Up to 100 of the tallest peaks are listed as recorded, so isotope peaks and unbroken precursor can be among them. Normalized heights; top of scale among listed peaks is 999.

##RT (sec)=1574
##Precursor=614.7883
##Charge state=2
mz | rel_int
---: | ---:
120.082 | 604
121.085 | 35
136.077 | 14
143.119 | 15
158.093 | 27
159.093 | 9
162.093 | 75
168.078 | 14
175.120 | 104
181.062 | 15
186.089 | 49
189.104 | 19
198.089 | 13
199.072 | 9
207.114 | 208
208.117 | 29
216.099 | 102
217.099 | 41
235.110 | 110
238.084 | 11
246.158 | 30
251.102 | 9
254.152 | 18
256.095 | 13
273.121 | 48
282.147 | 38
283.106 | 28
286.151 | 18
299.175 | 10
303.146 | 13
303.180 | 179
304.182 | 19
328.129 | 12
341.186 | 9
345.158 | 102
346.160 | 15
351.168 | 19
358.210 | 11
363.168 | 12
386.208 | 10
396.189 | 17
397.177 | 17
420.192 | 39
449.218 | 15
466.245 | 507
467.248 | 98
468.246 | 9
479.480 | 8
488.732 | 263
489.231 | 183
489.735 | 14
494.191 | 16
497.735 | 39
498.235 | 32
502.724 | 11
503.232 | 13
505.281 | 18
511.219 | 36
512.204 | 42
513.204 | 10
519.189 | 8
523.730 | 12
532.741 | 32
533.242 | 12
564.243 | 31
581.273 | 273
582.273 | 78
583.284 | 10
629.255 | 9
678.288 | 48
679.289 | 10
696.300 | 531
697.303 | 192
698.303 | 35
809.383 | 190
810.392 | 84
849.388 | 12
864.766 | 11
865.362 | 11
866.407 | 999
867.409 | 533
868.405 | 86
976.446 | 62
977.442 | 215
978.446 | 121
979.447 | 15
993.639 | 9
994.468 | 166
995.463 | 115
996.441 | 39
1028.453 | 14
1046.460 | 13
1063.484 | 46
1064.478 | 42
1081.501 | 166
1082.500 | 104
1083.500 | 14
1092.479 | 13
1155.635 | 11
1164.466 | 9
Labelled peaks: 175.120 [y1 +R], 246.158 [y2 +A], 303.180 [y3 +G], 466.245 [y4 +Y], 581.273 [y5 +D], 696.300 [y6 +D], 809.383 [y7 +L], 866.407 [y8 +G], 994.468 [y9 +Q], 497.735 [y9++], 1081.501 [y10 +S], 235.110 [b2 +FS], 363.168 [b3 +Q], 420.192 [b4 +G], 158.093 [y1-NH3], 286.151 [y3-NH3], 449.218 [y4-NH3], 564.243 [y5-NH3], 678.288 [y6-H2O], 396.189 [y7-H2O++], 849.388 [y8-NH3], 976.446 [y9-H2O], 977.442 [y9-NH3], 488.732 [y9-H2O++], 1063.484 [y10-H2O], 532.741 [y10-NH3++], 217.099 [b2-H2O], 345.158 [b3-H2O], 207.114 [a2], 186.089 [int(QG)], 198.089 [int(SQ-H2O)], 216.099 [int(SQ)], 273.121 [int(SQG)], 299.175 [int(QGL)], 386.208 [int(SQGL)], 120.082 [imm. F], 136.077 [imm. Y], 121.085 [imm. F isotope], 208.117 [a2 isotope], 304.182 [y3 isotope], 346.160 [b3-H2O isotope], 467.248 [y4 isotope], 489.231 [y9-H2O++ isotope], 489.735 [y9-H2O++ 2nd isotope], 498.235 [y9++ isotope], 533.242 [y10-NH3++ isotope], 582.273 [y5 isotope], 679.289 [y6-H2O isotope], 697.303 [y6 isotope], 698.303 [y6 2nd isotope], 810.392 [y7 isotope], 867.409 [y8 isotope], 868.405 [y8 2nd isotope], 978.446 [y9-NH3 isotope], 979.447 [y9-NH3 2nd isotope], 995.463 [y9 isotope], 1082.500 [y10 isotope], 1083.500 [y10 2nd isotope]
Peptide matches:
#1 FSQGLDDYGAR (99%)
Molecular formula: C53H77N15O19 | Monoisotopic mass: 1227.5520 Da | Precursor error: +8.2 ppm | Explained intensity: 91% | Bond coverage: 10 of 10 | Source protein: BAR/IMD domain-containing adapter protein 2 (BAIAP2, Q9UQB8) | Residues: 498-508 | Precursor neutral mass: 1227.562 Da | Residues the ladder does not order: none

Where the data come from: The biological source of the sample is Homo sapiens. The fragmentation method was HCD.